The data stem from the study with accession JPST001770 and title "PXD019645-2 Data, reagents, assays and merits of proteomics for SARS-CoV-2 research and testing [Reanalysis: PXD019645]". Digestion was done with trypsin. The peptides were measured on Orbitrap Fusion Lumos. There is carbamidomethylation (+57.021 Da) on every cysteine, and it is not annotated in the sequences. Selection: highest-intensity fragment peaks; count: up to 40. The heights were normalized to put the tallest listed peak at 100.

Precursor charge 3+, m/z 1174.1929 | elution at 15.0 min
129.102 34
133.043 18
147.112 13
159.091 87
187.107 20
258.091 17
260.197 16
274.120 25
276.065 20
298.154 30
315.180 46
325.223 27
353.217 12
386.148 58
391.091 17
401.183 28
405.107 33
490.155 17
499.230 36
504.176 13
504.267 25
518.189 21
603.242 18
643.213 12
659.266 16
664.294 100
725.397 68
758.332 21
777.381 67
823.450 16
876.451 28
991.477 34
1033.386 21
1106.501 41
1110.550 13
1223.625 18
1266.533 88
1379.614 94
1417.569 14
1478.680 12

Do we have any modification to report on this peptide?
No, none.

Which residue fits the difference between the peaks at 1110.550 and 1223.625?
The spacing comes out at 113.075. That corresponds to leucine or isoleucine (L/I), residue mass 113.084.

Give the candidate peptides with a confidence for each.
{"DVWKPVPCQICVCDNGNVLCDDVICDELK": "99%"}

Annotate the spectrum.
129.102  y1-H2O
133.043  Imm-C(cam)
147.112  y1
159.091  Imm-W
187.107  a2
258.091  int(PC)
260.197  y2
274.120  int(IC)
276.065  int(CD)
315.180  int(WK)
325.223  int(KPV)
386.148  int(PCQ)
391.091  int(CDD)
401.183  b3
405.107  int(CDE)
499.230  int(PCQI)
504.176  int(LCDD)
504.267  y4
518.189  int(ICDE)
659.266  int(PCQIC)
664.294  y5
725.397  b6
758.332  int(PCQICV)
777.381  y6
876.451  y7
991.477  y8
1106.501  y9
1110.550  b9
1223.625  b10
1266.533  y10
1379.614  y11
1478.680  y12

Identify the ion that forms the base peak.
The peak at m/z 664.294 is assigned to y5, which represents the last 5 residues (CDELK), charge 1+.